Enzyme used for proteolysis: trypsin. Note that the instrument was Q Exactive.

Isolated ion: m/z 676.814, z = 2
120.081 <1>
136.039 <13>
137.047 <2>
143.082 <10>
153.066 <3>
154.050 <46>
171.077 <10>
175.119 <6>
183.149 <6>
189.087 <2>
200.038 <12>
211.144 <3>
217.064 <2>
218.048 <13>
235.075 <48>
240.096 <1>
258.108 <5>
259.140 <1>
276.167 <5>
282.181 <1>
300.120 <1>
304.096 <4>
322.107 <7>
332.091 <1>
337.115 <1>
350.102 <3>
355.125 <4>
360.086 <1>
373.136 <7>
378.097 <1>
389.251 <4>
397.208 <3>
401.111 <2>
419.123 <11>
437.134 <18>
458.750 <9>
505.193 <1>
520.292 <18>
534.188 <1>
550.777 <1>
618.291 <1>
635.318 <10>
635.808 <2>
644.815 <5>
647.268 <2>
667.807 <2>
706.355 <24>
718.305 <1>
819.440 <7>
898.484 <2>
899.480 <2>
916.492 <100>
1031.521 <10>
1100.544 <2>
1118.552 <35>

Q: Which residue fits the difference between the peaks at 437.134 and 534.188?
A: Gap: 97.054 | Match: proline (P) | Residue mass: 97.053

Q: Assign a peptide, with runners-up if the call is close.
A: {"SM[+15.9949]SDPIADMLTR": "99%"}

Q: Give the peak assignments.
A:
b2-64 171.077
y1 175.119
int. PI-28 183.149
int. PI 211.144
b2-18 217.064
b2 235.075
b3-64 258.108
y2-17 259.140
y2 276.167
int. PIA 282.181
int. SDP 300.120
b3-18 304.096
b3 322.107
int. M[+15.9949]SD-18 332.091
int. M[+15.9949]SD 350.102
b4-64 373.136
y3 389.251
int. DPIA 397.208
b4-18 419.123
b4 437.134
y8^2 458.750
y4 520.292
b5 534.188
y10-18^2 550.777
y5-17 618.291
y5 635.318
p-64^2 644.815
b6 647.268
p-18^2 667.807
y6 706.355
b7 718.305
y7 819.440
y8-18 898.484
y8-18 13C 899.480
y8 916.492
y9 1031.521
y10-18 1100.544
y10 1118.552

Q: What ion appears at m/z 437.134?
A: Ion b4 is the peak at m/z 437.134: the first 4 residues (SMSD), charge 1+.

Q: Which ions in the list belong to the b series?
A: b2, b3, b4, b5, b6 and b7.

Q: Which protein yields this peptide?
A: Small ribosomal subunit protein uS8 (rpsH, Q2SU41, Burkholderia thailandensis), residues 2 to 13.